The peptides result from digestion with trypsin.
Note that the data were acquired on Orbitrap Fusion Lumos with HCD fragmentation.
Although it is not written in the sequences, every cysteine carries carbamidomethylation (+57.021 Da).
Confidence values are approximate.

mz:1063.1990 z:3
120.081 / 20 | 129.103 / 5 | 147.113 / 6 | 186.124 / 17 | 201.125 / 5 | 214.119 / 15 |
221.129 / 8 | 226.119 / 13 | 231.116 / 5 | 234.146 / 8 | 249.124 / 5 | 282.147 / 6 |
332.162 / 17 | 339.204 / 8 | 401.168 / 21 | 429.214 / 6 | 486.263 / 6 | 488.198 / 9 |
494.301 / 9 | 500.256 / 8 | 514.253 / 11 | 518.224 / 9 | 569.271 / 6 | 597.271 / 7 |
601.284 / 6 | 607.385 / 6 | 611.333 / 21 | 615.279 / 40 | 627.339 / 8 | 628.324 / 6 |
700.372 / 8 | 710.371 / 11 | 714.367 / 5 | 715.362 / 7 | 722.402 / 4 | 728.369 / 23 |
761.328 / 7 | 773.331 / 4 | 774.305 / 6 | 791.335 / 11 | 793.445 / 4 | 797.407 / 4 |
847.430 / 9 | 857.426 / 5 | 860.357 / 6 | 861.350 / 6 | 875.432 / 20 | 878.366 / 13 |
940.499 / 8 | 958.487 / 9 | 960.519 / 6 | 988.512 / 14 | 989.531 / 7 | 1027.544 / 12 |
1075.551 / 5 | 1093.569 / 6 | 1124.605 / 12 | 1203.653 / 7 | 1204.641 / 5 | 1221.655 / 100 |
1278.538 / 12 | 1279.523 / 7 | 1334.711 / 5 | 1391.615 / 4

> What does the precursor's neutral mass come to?
The calculation (m/z − 1.00728) × 3 returns 3186.575 Da.

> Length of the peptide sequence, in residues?
The peptide has 30 residues.

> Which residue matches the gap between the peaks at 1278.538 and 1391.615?
The step is 113.077; leucine or isoleucine (L/I) has residue mass 113.084 and matches it.

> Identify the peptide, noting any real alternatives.
NVSSTCAASPSTDILTFTIPPSFADIFLSK 90%

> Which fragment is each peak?
120.081  imm F
129.103  y1-H2O
147.113  y1
186.124  a2
201.125  LS internal
214.119  b2
221.129  TF-CO internal
234.146  y2
249.124  TF internal
282.147  PPS internal
332.162  PSF internal
401.168  PSTD internal
429.214  PPSF internal
494.301  y4
500.256  PPSFA internal
514.253  PSTDI internal
518.224  PSFAD internal
607.385  y5
611.333  y11++
615.279  PPSFAD internal
627.339  PSTDIL internal
722.402  y6
773.331  b8-H2O
774.305  b8-NH3
791.335  b8
793.445  y7
860.357  b9-H2O
861.350  b9-NH3
878.366  b9
940.499  y8
1027.544  y9
1124.605  y10
1203.653  y11-H2O
1204.641  y11-NH3
1221.655  y11
1278.538  b13
1391.615  b14